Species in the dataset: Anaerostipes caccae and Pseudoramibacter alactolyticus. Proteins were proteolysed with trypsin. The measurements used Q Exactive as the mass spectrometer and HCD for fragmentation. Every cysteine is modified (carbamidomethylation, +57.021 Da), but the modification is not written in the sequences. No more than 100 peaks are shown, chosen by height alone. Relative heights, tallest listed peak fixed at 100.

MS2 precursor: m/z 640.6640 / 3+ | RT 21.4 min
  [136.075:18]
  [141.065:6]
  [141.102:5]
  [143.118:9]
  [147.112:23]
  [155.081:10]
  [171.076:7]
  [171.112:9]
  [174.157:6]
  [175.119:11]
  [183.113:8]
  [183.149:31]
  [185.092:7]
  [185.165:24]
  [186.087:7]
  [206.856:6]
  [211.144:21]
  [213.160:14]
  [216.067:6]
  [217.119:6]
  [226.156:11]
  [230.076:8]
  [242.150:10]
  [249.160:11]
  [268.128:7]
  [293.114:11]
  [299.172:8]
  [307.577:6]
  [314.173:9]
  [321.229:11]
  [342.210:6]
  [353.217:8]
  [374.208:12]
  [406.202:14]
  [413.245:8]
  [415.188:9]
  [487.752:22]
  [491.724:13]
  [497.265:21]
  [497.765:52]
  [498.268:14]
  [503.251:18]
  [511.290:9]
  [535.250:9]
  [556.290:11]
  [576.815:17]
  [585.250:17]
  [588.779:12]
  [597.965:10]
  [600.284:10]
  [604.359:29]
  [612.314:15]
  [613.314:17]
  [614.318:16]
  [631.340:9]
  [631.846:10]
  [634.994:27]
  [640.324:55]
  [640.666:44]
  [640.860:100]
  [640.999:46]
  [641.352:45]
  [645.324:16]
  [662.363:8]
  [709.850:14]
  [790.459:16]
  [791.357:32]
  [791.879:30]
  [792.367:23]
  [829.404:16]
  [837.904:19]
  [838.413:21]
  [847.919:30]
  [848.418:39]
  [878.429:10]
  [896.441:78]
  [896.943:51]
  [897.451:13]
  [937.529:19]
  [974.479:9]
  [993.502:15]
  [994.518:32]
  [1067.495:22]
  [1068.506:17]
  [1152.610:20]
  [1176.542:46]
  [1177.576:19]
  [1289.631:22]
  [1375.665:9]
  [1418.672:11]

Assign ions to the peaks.
147.112 (y1 +K); 974.479 (y8); 487.752 (y8^2); 1176.542 (y10 +SD); 588.779 (y10^2); 1289.631 (y11 +I); 645.324 (y11^2); 1418.672 (y12 +E); 709.850 (y12^2); 847.919 (y14^2 +LY); 896.441 (y15^2 +P); 597.965 (y15^3); 226.156 (b2 +KP); 631.340 (b5 +LYE); 837.904 (b14^2); 321.229 (b3-H2O); 829.404 (b14-NH3^2); 878.429 (b15-H2O^2); 634.994 (parent-NH3^3); 640.666 (parent^3); 374.208 (PLY internal); 503.251 (PLYE internal); 136.075 (imm(Y)); 640.999 (parent^3 13C); 838.413 (b14^2 13C); 848.418 (y14^2 13C); 896.943 (y15^2 13C); 897.451 (y15^2 13C2)

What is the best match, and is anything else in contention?
KPLYEISDEAERENVK (very high)